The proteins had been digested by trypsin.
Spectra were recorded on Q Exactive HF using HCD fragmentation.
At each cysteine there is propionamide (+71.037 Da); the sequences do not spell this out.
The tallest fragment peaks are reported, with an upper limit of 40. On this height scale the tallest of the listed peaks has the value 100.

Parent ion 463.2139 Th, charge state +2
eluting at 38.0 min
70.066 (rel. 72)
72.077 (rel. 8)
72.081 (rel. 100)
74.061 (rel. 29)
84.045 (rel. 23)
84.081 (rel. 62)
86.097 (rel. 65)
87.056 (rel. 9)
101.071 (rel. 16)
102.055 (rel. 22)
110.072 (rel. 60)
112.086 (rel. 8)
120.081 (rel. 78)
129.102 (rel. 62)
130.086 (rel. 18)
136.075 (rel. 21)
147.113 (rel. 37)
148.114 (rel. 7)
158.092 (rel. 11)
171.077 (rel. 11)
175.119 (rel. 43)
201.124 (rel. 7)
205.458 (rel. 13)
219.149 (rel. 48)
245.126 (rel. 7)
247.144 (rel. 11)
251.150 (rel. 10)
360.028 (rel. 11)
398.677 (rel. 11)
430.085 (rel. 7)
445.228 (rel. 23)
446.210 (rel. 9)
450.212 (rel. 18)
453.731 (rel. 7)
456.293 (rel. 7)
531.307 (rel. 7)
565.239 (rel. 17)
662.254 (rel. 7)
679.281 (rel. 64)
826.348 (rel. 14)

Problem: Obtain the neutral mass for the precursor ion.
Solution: Multiplying (m/z − 1.00728) by 2 gives a neutral mass of 924.413 Da.

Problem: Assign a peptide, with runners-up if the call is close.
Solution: {"VFNDTCR": "98%"}

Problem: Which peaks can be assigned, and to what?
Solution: 175.119 is y1, 450.212 is y3, 565.239 is y4, 679.281 is y5, 826.348 is y6, 247.144 is b2, 158.092 is y1-NH3, 662.254 is y5-NH3, 219.149 is a2, 72.081 is Imm-V, 74.061 is Imm-T, 87.056 is Imm-N, 112.086 is Imm-R-NH3, 120.081 is Imm-F